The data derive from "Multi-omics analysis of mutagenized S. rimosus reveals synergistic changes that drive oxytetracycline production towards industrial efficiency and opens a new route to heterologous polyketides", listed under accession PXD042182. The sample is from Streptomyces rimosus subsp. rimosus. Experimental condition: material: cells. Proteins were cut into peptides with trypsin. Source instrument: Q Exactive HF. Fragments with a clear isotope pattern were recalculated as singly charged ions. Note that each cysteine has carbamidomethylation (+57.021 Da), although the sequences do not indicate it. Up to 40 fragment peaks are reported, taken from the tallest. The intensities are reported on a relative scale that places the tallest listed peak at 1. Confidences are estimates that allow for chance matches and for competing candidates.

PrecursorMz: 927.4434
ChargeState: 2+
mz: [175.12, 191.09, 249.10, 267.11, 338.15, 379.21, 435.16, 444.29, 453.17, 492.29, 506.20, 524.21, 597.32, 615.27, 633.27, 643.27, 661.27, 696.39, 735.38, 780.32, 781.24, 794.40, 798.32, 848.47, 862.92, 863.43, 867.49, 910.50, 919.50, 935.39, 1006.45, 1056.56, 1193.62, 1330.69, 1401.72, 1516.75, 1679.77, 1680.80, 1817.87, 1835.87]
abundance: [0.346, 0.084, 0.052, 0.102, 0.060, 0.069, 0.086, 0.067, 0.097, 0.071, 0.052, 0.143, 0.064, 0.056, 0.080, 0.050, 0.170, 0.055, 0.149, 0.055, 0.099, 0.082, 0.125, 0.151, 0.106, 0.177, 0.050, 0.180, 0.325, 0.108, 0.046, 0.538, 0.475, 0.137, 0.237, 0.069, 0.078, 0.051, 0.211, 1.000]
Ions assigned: y1 = 175.12; y6 = 735.38; y7 = 848.47; y8 = 919.50; y9 = 1056.56; y10 = 1193.62; y10++ = 597.32; y11 = 1330.69; y12 = 1401.72; y13 = 1516.75; y14++ = 794.40; y15++ = 862.92; b2 = 267.11; b3 = 338.15; b4 = 453.17; b5 = 524.21; b6 = 661.27; b7 = 798.32; b8 = 935.39; b15 = 1679.77; b2-H2O = 249.10; b4-H2O = 435.16; b5-H2O = 506.20; b6-H2O = 643.27; b7-H2O = 780.32; a6 = 633.27; int(HALG) = 379.21
Potential peptides:
#1 EHADAHHHALGQLFDR (confidence 99%)
Mods: none; Molecular formula: C80H116N28O24; Error: +0.3 ppm; Matched intensity: 65%; Cleavages seen: 11 of 15; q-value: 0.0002; Protein match: Phosphoenolpyruvate carboxylase (ppc, A0ABY3Z4W4); Position in protein: 418-433; Species: Streptomyces rimosus; Order not shown by the fragments: G11-D15